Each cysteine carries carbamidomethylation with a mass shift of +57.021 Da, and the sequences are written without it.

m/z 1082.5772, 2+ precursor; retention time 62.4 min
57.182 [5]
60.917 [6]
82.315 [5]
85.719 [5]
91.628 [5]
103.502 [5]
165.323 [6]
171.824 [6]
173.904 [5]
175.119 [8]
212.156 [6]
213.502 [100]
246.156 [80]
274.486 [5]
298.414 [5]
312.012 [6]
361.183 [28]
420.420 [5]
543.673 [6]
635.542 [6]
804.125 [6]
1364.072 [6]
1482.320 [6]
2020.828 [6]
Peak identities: y1 +R 175.119; y2 +A 246.156; y3 +D 361.183
Match: SGHRPLLIQTSGTGVLADDAR, 60%; or something else, 40%
Neutral mass: 2163.140 Da

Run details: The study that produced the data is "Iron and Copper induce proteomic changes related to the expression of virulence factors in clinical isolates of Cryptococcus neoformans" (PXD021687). This one is from Cryptococcus neoformans VNI. Experimental condition: strain: clinical isolate 2807 (VNI); material: cytoplasmic protein extract of yeast cells; medium: minimal medium. Proteolysis: trypsin. Data acquired on Q Exactive HF.